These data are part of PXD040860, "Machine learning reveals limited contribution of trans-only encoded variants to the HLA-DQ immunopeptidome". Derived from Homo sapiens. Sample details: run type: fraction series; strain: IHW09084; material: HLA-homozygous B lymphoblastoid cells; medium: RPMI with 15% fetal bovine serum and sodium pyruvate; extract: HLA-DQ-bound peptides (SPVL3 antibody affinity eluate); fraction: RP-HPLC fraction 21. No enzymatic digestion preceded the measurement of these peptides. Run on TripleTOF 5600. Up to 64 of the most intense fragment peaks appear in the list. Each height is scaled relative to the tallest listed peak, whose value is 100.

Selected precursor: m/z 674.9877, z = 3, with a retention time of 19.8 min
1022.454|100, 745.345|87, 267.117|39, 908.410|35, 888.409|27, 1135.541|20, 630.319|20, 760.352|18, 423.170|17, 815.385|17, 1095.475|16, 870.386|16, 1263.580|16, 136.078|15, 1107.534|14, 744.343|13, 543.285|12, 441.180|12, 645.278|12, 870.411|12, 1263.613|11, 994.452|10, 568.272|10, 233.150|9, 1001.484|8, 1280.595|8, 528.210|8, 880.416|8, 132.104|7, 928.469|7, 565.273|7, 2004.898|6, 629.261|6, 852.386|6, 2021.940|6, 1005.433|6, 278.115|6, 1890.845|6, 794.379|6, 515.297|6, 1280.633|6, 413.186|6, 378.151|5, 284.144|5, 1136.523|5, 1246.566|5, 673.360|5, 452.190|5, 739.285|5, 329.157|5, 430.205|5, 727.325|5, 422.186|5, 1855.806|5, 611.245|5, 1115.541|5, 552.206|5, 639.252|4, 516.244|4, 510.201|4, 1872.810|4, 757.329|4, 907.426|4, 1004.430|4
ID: ADHQITQWDLAVERDPE
Posterior probability: 99%
Calculated monoisotopic mass: 2021.9443 Da | Explained intensity: 23% | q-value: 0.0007 | Neutral mass: 2021.941 Da
Ion assignments: 516.244 = y4, 645.278 = y5, 744.343 = y6, 815.385 = y7, 928.469 = y8, 452.190 = b4, 565.273 = b5, 794.379 = b7, 1095.475 = b9, 727.325 = y6-NH3, 745.345 = b13-H2O^2+